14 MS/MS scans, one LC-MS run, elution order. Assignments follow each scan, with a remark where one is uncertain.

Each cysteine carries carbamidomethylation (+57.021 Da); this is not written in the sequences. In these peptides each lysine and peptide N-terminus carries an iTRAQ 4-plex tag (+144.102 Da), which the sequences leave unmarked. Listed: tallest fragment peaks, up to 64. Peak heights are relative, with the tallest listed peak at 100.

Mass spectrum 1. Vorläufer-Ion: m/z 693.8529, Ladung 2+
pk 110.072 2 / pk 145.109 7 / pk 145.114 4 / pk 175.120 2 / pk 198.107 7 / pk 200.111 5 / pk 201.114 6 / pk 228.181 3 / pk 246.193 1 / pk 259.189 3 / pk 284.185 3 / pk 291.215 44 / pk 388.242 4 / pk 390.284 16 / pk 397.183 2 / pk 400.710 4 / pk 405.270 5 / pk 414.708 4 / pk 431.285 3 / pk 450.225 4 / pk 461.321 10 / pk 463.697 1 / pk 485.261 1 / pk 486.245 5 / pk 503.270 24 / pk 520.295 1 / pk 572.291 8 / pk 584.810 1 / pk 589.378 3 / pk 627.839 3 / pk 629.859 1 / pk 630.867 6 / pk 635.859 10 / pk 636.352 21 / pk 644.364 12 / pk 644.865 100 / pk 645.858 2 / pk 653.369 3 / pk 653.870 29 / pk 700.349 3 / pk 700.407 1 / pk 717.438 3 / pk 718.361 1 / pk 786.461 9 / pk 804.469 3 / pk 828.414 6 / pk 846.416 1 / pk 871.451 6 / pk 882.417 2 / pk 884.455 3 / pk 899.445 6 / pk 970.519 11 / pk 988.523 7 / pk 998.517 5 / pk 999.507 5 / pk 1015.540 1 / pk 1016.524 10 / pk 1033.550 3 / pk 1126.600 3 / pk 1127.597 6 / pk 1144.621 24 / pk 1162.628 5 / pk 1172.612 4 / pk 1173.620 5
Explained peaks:
644.865  p-H3PO4++
291.215  y1
503.270  b3
390.284  y2
461.321  y3
786.461  y6-H3PO4
572.291  b4-H3PO4
988.523  y8-H3PO4
145.109  whole tag
899.445  b7-H3PO4
828.414  b6-H3PO4
486.245  b3-NH3
998.517  b8-H3PO4
414.708  b6-H3PO4++
450.225  b7-H3PO4++
388.242  b2
589.378  y4
700.349  b5-H3PO4
717.438  y5
700.407  y5-NH3
463.697  b6++
485.261  b3-H2O
Proposed peptides: {"RSDS[Phospho]QQAVK": "99%"}

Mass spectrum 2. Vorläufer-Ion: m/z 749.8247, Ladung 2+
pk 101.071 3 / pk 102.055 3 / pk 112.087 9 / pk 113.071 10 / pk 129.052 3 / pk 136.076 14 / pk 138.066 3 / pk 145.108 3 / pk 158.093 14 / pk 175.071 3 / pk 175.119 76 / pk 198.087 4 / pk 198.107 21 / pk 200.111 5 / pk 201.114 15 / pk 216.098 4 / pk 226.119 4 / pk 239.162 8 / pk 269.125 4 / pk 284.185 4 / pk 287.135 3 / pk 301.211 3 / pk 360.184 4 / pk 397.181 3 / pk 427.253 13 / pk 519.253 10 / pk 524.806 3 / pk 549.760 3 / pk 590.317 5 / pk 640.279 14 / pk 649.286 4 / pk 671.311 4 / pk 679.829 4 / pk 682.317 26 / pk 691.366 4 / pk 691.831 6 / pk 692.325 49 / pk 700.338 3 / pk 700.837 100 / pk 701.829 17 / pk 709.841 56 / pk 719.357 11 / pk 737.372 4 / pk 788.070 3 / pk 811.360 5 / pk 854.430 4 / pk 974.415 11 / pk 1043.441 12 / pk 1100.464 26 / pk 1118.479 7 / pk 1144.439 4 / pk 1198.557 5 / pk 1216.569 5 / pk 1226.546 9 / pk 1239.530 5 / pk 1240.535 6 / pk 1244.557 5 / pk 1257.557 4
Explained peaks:
700.837  p-H3PO4++
175.119  y1
682.317  y5
1100.464  y9-H3PO4
158.093  y1-NH3
136.076  imm. Y
427.253  b3-H3PO4
1043.441  y8-H3PO4
719.357  b5-H3PO4
974.415  y7
519.253  y4
1226.546  b9-H3PO4
112.087  imm. R-NH3
590.317  b4-H3PO4
811.360  y6
360.184  b5-H3PO4++
216.098  internal-SQ
198.087  internal-SQ-H2O
301.211  b1
102.055  imm. E
287.135  y2-NH3
101.071  imm. Q
397.181  y6-H2O++
145.108  whole tag
Proposed peptides: {"RGS[Phospho]YEYSQER": "99%"}

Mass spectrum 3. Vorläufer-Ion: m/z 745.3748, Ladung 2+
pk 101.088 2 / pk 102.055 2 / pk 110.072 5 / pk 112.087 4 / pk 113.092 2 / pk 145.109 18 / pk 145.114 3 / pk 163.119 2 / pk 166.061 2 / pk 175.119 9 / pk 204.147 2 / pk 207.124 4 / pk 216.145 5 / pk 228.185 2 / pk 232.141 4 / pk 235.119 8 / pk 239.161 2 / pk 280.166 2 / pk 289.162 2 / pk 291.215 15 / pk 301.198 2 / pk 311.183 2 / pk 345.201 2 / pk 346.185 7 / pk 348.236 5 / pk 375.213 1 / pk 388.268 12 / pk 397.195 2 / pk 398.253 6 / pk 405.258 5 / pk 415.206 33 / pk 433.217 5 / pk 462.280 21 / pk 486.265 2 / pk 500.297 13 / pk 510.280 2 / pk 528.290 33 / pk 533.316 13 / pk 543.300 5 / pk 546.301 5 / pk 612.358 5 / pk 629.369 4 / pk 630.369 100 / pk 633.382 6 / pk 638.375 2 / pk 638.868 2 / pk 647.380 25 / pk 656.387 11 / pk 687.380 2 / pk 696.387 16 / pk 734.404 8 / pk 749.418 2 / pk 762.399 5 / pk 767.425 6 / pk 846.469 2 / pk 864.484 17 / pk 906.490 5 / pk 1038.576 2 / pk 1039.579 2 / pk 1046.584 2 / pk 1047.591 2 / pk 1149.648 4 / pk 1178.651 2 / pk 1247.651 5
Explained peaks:
630.369  y6
415.206  b3-H3PO4
528.290  b4-H3PO4
462.280  y4
145.109  whole tag
864.484  y8
696.387  p-H3PO4++
291.215  y1
533.316  y5
235.119  internal-PH
346.185  b2
767.425  y7
762.399  b6-H3PO4
348.236  y2
110.072  imm. H
405.258  y3
232.141  b1
207.124  internal-PH-CO
204.147  a1
1047.591  y10-H3PO4 isotope
1046.584  y10-H3PO4
Proposed peptides: {"SNS[Phospho]LPHPAGGGK": "99%"}

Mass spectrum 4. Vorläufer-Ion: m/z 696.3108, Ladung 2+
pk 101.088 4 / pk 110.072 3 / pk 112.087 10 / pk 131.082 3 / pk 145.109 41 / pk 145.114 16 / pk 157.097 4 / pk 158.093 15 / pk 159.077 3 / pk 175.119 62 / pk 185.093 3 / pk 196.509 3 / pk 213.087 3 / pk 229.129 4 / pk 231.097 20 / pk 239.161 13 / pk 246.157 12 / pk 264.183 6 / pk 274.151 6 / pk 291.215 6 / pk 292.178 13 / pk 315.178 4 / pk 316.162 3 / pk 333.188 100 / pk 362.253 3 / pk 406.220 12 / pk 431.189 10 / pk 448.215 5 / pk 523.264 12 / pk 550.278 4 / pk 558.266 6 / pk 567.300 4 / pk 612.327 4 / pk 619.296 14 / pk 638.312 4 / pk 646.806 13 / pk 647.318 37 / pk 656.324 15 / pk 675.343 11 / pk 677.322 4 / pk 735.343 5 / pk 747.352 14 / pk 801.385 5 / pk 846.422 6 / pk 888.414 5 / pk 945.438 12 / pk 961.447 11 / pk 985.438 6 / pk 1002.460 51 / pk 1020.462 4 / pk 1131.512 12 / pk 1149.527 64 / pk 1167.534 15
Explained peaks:
333.188  y3
175.119  y1
1002.460  y11-H3PO4
145.109  whole tag
647.318  p-H3PO4++
158.093  y1-NH3
619.296  b6-H3PO4
747.352  b7-H3PO4
292.178  b1
945.438  y10-H3PO4
406.220  b3
246.157  y2
961.447  b9-H3PO4
675.343  y6
112.087  imm. R-NH3
431.189  y4-NH3
264.183  a1
846.422  b8-H3PO4
448.215  y4
888.414  y9-H3PO4
801.385  y8-H3PO4
229.129  y2-NH3
550.278  b5
315.178  y3-H2O
159.077  internal-SA
131.082  internal-SA-CO
316.162  y3-NH3
Proposed peptides: {"FGGSGS[Phospho]QVDSAR": "98%"}

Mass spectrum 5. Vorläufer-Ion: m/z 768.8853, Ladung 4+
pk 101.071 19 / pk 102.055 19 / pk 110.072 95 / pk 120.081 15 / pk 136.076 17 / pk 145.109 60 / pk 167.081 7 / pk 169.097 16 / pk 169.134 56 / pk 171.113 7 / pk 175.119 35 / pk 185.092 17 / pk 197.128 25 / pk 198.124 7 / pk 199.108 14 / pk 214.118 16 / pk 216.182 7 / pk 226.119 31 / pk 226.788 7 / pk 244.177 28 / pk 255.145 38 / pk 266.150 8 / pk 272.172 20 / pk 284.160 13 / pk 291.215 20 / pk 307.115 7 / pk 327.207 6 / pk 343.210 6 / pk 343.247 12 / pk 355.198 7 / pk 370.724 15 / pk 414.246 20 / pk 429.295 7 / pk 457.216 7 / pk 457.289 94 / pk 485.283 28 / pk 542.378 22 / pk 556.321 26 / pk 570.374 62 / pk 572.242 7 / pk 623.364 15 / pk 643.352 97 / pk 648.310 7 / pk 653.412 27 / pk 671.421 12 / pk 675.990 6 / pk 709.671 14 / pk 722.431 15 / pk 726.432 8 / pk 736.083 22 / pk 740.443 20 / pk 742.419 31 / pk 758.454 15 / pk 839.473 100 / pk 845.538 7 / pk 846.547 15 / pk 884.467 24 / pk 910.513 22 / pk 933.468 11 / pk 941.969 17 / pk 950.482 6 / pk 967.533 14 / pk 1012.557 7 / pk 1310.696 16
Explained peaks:
839.473  y9
643.352  y7
110.072  imm. H
457.289  b3
570.374  b4
145.109  whole tag
169.134  internal-PV-CO
255.145  y2-NH3
175.119  y1
742.419  y8
485.283  y5
244.177  b1
653.412  b5-H2O
556.321  y6
197.128  internal-PV
542.378  a4
910.513  y10
414.246  y4
740.443  b6-H2O
272.172  y2
941.969  y20-NH3++
185.092  internal-SP
214.118  internal-VN
1310.696  y14
169.097  internal-AP
758.454  b6
199.108  internal-PT
284.160  internal-PVS
343.247  b2
671.421  b5
266.150  internal-PVS-H2O
171.113  internal-PT-CO
429.295  a3
167.081  internal-SP-H2O
355.198  internal-APVS
216.182  a1
950.482  y20++
343.210  y3
Proposed peptides: {"VVNITSPT[Phospho]HDGSSRSPTTTAPVSAAAAPR": "40%", "VVNITS[Phospho]PTHDGSSRSPTTTAPVSAAAAPR": "35%", "VVNITSPTHDGSSRS[Phospho]PTTTAPVSAAAAPR": "15%"}

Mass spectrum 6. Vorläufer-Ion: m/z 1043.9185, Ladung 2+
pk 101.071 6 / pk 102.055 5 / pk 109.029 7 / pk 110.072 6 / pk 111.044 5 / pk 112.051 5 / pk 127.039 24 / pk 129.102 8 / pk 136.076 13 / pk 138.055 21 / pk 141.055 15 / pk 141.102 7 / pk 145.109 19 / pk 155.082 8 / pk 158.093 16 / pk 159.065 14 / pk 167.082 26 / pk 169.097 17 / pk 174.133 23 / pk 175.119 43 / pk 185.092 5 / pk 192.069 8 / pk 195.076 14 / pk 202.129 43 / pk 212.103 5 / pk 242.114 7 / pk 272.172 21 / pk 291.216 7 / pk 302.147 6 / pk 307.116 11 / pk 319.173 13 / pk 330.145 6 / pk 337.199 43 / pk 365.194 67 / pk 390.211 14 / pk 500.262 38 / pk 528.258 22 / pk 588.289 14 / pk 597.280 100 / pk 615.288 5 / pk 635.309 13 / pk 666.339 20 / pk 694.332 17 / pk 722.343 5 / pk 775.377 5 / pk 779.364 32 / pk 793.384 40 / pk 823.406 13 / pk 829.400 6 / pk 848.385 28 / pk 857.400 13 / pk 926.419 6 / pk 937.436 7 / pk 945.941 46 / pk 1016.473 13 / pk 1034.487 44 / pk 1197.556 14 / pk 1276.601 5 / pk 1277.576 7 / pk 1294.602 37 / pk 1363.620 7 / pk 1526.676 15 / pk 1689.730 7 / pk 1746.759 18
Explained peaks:
597.280  b4-H3PO4
365.194  b2
1034.487  y12-H3PO4
337.199  a2
202.129  b1
175.119  y1
500.262  a3
1294.602  y14-H3PO4
779.364  y9
848.385  y10-H3PO4
174.133  a1
528.258  b3
145.109  whole tag
694.332  b5-H3PO4
158.093  y1-NH3
390.211  y4
1197.556  y13-H3PO4
635.309  y7
136.076  imm. Y
319.173  y3
857.400  b6-H3PO4
302.147  y3-NH3
722.343  y8
Proposed peptides: {"GYYS[Phospho]PYSVS[Phospho]GSGSTAGSR": "95%"}

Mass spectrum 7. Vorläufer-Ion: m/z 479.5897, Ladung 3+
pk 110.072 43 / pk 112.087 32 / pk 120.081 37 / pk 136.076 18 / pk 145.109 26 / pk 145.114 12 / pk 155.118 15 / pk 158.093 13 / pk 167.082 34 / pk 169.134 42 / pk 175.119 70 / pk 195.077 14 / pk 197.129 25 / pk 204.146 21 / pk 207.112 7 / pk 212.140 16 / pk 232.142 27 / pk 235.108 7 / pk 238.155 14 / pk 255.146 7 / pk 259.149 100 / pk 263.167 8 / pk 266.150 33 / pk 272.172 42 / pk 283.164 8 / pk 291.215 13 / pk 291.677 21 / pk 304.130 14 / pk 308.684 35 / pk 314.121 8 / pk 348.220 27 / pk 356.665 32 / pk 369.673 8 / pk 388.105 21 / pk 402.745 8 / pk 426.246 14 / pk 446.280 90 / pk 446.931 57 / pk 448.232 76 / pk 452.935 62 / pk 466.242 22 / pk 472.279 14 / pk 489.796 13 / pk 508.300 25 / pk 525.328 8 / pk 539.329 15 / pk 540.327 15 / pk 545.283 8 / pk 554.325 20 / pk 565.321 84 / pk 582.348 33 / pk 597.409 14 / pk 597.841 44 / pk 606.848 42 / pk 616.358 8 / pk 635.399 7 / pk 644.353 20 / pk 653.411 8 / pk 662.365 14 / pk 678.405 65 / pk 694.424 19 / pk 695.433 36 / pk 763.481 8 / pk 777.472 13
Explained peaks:
446.280  y8++
565.321  y5-NH3
448.232  b3-H3PO4
175.119  y1
678.405  y6-NH3
446.931  p-H3PO4+++
272.172  y2
169.134  internal-PV-CO
120.081  imm. F
695.433  y6
582.348  y5
112.087  imm. R-NH3
348.220  y6++
232.142  b1
145.109  whole tag
508.300  y4-NH3
197.129  internal-PV
204.146  a1
291.677  y5++
644.353  b5-H3PO4
554.325  y10-H3PO4++
777.472  y7-NH3
158.093  y1-NH3
525.328  y4
545.283  b4-H3PO4
283.164  y5-NH3++
263.167  y4++
255.146  y2-NH3
Proposed peptides: {"SFS[Phospho]PVLGPRPR": "98%"}

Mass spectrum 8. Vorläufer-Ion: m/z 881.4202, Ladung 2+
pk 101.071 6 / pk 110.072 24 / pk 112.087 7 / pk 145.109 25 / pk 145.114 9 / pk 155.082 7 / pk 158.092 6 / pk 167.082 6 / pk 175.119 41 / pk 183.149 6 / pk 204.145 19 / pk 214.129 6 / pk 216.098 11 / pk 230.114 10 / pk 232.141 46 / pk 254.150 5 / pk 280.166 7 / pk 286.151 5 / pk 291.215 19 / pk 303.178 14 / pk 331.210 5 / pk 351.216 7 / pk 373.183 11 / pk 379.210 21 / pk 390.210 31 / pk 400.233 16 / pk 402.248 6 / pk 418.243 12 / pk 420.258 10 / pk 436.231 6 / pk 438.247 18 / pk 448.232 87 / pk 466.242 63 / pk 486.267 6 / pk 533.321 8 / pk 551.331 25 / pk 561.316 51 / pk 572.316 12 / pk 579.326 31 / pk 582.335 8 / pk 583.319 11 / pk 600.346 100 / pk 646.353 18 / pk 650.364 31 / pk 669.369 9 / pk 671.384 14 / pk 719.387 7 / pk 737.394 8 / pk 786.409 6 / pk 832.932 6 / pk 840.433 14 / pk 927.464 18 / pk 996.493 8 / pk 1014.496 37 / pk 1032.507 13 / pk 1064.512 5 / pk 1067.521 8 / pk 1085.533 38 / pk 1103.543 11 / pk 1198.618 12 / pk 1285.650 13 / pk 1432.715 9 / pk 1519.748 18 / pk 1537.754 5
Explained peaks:
600.346  y5
448.232  b3-H2O
466.242  b3
561.316  b4-H2O
232.141  b1
175.119  y1
1085.533  y11-H3PO4
1014.496  y10-H3PO4
650.364  b5
579.326  b4
390.210  y3
551.331  a4
145.109  whole tag
379.210  b2
204.145  a1
438.247  a3
927.464  y9-H3PO4
303.178  y2
840.433  y8-H3PO4
1285.650  y13-H3PO4
1198.618  y12-H3PO4
583.319  y5-NH3
373.183  y3-NH3
216.098  internal-SQ
1432.715  y14-H3PO4
669.369  y6-H3PO4
737.394  b6
582.335  y5-H2O
351.216  a2
719.387  b6-H2O
112.087  imm. R-NH3
101.071  imm. Q
486.267  y4-NH3
158.092  y1-NH3
1064.512  b10-H3PO4
286.151  y2-NH3
Proposed peptides: {"SFSLASSGNS[Phospho]PISQR": "99%"}

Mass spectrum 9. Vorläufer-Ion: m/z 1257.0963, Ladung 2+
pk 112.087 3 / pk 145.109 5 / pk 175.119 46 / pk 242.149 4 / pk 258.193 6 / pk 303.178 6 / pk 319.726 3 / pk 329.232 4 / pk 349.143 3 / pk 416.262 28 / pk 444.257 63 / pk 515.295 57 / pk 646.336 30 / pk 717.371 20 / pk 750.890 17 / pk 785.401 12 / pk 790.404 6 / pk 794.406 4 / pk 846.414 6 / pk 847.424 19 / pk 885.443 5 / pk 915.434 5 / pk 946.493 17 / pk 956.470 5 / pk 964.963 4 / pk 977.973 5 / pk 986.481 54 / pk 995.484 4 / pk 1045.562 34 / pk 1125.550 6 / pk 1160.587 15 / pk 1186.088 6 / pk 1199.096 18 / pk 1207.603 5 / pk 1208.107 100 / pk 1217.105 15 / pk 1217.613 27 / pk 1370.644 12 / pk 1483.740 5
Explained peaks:
1208.107  p-H3PO4++
444.257  b3
515.295  b4
986.481  y19-H3PO4++
175.119  y1
1045.562  y10
646.336  b5
416.262  y3
717.371  b6
847.424  y8
750.890  y14++
946.493  y9
1160.587  y11
1370.644  b12-H3PO4
785.401  y15-H3PO4++
790.404  y7
303.178  y2
258.193  b1
846.414  b7
915.434  b8-H3PO4
885.443  b17-H3PO4++
145.109  whole tag
1483.740  y14-NH3
242.149  internal-LQ
329.232  b2
112.087  imm. R-NH3
Proposed peptides: {"LADAMAES[Phospho]PSRDVVGSGTELQR": "99%"}

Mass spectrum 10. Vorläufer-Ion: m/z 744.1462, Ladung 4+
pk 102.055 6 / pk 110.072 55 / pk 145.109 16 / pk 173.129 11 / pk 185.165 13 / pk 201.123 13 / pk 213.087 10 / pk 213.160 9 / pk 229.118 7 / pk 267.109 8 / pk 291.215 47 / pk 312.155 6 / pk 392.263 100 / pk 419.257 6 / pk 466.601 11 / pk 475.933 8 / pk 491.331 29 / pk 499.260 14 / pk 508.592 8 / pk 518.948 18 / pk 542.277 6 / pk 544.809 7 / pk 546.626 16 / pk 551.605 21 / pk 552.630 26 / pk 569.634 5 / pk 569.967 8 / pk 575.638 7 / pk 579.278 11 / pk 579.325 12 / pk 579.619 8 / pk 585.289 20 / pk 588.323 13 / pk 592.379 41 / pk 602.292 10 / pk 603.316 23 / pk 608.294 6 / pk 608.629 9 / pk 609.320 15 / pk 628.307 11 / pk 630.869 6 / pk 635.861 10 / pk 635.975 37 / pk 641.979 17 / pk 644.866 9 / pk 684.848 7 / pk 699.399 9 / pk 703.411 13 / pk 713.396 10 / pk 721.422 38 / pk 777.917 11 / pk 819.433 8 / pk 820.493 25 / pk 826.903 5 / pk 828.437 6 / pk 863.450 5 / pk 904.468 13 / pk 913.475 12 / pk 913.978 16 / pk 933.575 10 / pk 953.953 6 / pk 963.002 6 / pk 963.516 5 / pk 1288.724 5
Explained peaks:
392.263  y2
110.072  imm. H
291.215  y1
592.379  y4
721.422  y5
491.331  y3
820.493  y6
551.605  b14+++
585.289  b15+++
145.109  whole tag
588.323  b11-H3PO4++
201.123  internal-SL
703.411  y5-H2O
185.165  internal-VL-CO
173.129  internal-SL-CO
777.917  b14-H3PO4++
628.307  b11-H2O++
713.396  b13-H3PO4++
933.575  y7
213.160  internal-VL
644.866  b12-H3PO4++
267.109  internal-HE
508.592  b13+++
229.118  internal-VE
684.848  b12-H2O++
544.809  b10-H3PO4++
828.437  b15-H3PO4++
102.055  imm. E
419.257  b7-H3PO4++
1288.724  b12-H3PO4
826.903  b14++
Proposed peptides: {"VTGPRLS[Phospho]GGHSLHETSTVLVETVTK": "60%", "VT[Phospho]GPRLSGGHSLHETSTVLVETVTK": "40%"}

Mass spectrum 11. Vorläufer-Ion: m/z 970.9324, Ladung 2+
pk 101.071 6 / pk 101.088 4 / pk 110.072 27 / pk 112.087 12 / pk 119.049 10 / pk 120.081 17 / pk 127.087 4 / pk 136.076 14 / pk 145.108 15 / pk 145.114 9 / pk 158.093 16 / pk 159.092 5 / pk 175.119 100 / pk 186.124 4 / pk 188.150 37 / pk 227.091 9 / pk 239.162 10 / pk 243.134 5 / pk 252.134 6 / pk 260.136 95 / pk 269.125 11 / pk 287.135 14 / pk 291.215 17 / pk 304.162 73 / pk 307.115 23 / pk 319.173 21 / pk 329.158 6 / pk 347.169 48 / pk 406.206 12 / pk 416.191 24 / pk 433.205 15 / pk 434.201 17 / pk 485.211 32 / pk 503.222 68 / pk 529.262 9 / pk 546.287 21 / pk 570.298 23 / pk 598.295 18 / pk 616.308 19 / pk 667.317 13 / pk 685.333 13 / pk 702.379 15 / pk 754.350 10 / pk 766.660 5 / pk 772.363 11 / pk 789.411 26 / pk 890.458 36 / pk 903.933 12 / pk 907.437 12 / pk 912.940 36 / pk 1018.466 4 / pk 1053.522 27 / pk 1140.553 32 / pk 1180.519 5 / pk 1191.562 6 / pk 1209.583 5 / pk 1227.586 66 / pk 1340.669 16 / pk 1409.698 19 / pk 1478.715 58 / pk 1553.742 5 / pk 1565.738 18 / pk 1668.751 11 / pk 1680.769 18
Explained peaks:
175.119  y1
260.136  b1
304.162  y2
503.222  b4-H3PO4
1227.586  y11
347.169  b2
890.458  y8
1140.553  y10
1053.522  y9
789.411  y7
416.191  b3-H2O
546.287  y4
319.173  a2
616.308  b5-H3PO4
1409.698  y13-H3PO4
434.201  b3
158.093  y1-NH3
1340.669  y12
145.108  whole tag
433.205  y3
702.379  y6
287.135  y2-NH3
136.076  imm. Y
406.206  a3
112.087  imm. R-NH3
529.262  y4-NH3
329.158  b2-H2O
243.134  internal-LE
1209.583  y11-H2O
Proposed peptides: {"DSSS[Phospho]LSSYTSGVLEER": "99%"}

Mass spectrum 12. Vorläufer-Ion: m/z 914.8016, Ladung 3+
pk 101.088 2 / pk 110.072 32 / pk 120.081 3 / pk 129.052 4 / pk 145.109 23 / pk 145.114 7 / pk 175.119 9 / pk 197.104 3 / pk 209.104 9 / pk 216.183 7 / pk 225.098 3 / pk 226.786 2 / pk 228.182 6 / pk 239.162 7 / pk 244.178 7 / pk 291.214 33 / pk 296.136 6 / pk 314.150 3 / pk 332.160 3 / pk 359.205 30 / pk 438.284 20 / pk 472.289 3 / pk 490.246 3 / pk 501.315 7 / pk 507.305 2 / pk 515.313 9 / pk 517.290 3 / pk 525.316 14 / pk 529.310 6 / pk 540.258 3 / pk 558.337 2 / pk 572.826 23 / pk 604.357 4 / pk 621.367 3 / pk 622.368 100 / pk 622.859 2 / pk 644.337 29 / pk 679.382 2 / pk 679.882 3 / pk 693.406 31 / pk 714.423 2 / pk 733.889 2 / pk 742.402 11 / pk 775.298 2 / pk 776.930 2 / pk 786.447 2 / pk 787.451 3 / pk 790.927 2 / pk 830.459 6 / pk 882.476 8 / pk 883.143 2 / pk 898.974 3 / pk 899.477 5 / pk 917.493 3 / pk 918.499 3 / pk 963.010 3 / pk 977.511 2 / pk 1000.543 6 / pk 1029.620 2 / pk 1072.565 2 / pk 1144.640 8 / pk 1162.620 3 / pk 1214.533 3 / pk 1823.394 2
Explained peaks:
622.368  y4
291.214  y1
110.072  imm. H
693.406  y5
359.205  b2
644.337  b5
145.109  whole tag
572.826  b8++
438.284  y2
525.316  y3
742.402  b12-H3PO4++
209.104  internal-HA
515.313  b7++
1144.640  b8
501.315  a4
244.178  b1
216.183  a1
830.459  y6
296.136  internal-SHA
529.310  b4
604.357  y4-H2O
120.081  imm. F
918.499  y7 isotope
679.882  b10++ isotope
917.493  y7
472.289  b3
314.150  internal-PFS-H2O
540.258  internal-PFSHA
225.098  internal-SH
197.104  internal-SH-CO
332.160  internal-PFS
679.382  b10++
558.337  internal-GDLK
1029.620  b7
507.305  y3-H2O
790.927  b13-H3PO4++
Proposed peptides: {"VDLGDLKDVNGS[Phospho]PFSHAPSFK": "99%"}

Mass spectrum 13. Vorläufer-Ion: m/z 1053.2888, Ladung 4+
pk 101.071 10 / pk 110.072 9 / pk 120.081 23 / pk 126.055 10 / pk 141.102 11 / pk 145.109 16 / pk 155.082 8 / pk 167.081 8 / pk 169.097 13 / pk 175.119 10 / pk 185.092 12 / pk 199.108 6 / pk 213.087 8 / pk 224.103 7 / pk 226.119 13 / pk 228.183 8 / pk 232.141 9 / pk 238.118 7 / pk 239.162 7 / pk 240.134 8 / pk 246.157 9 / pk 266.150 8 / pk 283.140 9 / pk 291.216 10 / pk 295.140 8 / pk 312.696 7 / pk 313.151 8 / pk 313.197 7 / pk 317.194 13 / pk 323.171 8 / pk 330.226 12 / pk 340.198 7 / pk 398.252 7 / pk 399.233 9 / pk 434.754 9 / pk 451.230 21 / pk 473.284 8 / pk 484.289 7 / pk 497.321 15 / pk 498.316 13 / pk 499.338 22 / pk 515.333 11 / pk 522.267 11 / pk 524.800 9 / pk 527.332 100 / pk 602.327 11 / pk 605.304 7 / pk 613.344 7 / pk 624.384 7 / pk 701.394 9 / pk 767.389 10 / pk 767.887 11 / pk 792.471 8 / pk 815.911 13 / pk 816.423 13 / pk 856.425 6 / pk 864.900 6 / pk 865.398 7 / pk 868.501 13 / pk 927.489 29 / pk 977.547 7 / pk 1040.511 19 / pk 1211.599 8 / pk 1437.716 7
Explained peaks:
527.332  b4
927.489  y8
120.081  imm. F
499.338  a4
451.230  internal-PPAGQ
145.109  whole tag
498.316  internal-GKPA
317.194  b2
815.911  y15-H3PO4++
226.119  internal-PAG
602.327  y5
767.887  y14-H3PO4++ isotope
522.267  internal-PPAGQA
767.389  y14-H3PO4++
175.119  y1
101.071  imm. Q
701.394  y6
232.141  y2
246.157  b1
266.150  internal-PPA
323.171  internal-PPQ
295.140  internal-PQS-H2O
313.151  internal-PQS
1211.599  y11-H3PO4
792.471  b7
473.284  y4
865.398  y15++ isotope
624.384  b5
977.547  b9
864.900  y15++
Proposed peptides: {"TAPLPPAGQATTFQMTLNGKPAPPPQSQS[Phospho]PEVEQLGR": "75%", "TAPLPPAGQATTFQMTLNGKPAPPPQS[Phospho]QSPEVEQLGR": "15%"}

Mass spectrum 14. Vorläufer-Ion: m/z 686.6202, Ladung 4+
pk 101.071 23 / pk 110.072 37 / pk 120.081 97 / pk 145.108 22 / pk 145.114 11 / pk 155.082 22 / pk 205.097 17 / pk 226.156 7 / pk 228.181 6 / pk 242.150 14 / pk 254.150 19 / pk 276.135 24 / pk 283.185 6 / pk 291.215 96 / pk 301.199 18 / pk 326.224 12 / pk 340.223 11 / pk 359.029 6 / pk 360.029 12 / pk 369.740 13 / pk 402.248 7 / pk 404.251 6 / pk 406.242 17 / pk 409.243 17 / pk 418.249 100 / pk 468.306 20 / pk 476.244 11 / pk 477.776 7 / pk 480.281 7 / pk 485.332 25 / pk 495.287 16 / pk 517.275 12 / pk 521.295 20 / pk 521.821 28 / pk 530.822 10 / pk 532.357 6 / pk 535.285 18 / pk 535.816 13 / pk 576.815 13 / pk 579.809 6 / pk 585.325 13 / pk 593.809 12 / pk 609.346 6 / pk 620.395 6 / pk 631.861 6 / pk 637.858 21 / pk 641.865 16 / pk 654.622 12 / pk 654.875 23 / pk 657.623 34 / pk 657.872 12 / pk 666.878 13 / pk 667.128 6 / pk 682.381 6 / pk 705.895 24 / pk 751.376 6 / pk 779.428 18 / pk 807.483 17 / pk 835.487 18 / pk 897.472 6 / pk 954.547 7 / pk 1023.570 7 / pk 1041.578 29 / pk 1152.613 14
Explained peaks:
418.249  b7-H3PO4++
120.081  imm. F
291.215  y1
1041.578  y6
485.332  b3
705.895  y10++
276.135  internal-FGA
101.071  imm. Q
155.082  internal-PG
145.108  whole tag
521.295  y6++
468.306  b3-NH3
254.150  internal-PGV
779.428  y11++
835.487  b7-H3PO4
535.285  y3
205.097  internal-FG
406.242  y2
807.483  y4
641.865  y8++
495.287  b9-H3PO4++
1152.613  y7-NH3
242.150  internal-LQ
585.325  y7++
576.815  y7-NH3++
593.809  b10++
517.275  y3-H2O
340.223  b5++
402.248  internal-KE
477.776  y5++
1023.570  y6-H2O
954.547  y5
283.185  b4-NH3++
682.381  b13-H3PO4++
Proposed peptides: {"ALRPPSS[Phospho]PGVFGALQSFKEDK": "90%", "ALRPPS[Phospho]SPGVFGALQSFKEDK": "10%"}

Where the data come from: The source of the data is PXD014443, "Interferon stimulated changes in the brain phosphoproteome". The sample analysed here came from Mus musculus. Conditions of this sample: material: primary astrocytes; extract: singly phosphorylated peptides; fraction: 2. Protease for the digest: trypsin. The instrument was Q Exactive.